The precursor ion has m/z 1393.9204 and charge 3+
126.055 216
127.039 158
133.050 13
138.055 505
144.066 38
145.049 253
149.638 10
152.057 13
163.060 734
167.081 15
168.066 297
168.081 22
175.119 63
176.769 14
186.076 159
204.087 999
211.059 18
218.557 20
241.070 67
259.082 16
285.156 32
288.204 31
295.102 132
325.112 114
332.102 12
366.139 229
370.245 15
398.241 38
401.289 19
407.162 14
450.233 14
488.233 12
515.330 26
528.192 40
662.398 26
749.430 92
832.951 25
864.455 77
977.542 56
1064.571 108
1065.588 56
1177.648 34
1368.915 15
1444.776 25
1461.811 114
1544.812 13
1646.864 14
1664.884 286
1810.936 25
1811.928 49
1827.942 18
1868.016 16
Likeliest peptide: LGNLSLDSFNLIR with an N-glycan of about 2718 Da, composition not settled
Match confidence: probable, 90%
Explained peaks: y1 at 175.12 | y2 at 288.20 | y3 at 401.29 | y4 at 515.33 | y5 at 662.40 | y6 at 749.43 | y7 at 864.46 | y8 at 977.54 | y9 at 1064.57 | y10 at 1177.65 | b3 at 285.16 | b4 at 398.24 | a4 at 370.25 | oxonium HexNAc fragment at 138.06 | oxonium HexNAc fragment at 144.07 | oxonium HexNAc-2H2O at 168.07 | oxonium HexNAc-H2O at 186.08 | oxonium HexNAc at 204.09 | oxonium HexHexNAc at 366.14 | oxonium Hex2HexNAc at 528.19 | Y1^2 at 832.95 | Y0 at 1461.81 | Y1 at 1664.88

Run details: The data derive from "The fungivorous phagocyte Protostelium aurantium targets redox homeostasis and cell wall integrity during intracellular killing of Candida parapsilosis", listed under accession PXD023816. The study covers Lodderomyces parapsilosis and Planoprotostelium fungivorum. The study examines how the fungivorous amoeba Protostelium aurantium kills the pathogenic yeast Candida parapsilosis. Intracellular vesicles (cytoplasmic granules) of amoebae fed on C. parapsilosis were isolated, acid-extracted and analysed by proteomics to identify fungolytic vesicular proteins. Sample conditions: material: amoeba trophozoite cytoplasmic granules; medium: 2 mM phosphate buffer with Candida parapsilosis as food; extract: 2% acetic acid extract of membrane pellet, 10 kDa concentrated. Enzymatic digestion was performed using trypsin. The instrument was Q Exactive HF.